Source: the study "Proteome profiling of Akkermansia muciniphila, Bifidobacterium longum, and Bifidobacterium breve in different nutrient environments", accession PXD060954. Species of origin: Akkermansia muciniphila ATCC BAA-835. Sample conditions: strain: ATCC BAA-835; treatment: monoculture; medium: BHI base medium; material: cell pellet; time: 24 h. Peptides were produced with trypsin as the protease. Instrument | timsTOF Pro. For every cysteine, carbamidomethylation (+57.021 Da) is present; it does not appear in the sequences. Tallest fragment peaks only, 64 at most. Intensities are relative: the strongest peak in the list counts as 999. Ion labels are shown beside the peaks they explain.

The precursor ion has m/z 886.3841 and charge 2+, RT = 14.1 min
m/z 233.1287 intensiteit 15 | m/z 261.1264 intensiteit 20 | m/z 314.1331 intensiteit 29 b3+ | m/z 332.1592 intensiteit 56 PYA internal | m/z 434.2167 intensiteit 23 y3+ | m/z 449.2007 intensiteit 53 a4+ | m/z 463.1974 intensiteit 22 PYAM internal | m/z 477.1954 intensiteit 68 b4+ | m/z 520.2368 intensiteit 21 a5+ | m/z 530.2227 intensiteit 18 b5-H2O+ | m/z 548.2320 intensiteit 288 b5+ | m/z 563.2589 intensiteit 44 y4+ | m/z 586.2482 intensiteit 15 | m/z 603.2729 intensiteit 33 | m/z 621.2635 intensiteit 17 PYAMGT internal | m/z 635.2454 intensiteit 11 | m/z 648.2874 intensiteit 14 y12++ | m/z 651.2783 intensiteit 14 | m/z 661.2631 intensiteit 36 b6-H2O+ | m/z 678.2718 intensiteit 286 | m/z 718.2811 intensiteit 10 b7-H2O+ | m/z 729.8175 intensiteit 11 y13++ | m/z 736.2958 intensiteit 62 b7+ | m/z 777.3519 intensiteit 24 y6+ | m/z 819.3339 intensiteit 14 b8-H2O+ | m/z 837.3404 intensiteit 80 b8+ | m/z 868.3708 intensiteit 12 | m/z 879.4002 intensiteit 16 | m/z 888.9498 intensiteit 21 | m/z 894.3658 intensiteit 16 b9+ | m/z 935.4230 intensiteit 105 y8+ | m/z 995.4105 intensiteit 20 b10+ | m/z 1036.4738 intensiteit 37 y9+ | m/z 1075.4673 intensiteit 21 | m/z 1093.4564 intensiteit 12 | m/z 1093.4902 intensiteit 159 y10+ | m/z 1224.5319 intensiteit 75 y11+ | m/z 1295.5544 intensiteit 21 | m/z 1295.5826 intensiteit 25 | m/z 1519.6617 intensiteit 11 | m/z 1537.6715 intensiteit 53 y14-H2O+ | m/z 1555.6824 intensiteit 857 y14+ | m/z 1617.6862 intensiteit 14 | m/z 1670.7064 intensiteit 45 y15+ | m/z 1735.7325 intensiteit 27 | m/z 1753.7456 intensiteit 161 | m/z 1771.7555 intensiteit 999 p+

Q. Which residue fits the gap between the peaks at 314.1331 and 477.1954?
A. The observed gap, 163.0623, agrees with the residue mass of tyrosine (Y), 163.0633.

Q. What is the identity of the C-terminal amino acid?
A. Residue: arginine (R).

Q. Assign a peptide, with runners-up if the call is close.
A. TDPYAMGTGTVDECVR
How sure: very strong

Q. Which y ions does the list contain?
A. y3, y4, y6, y8, y9, y10, y11, y12, y13, y14 and y15.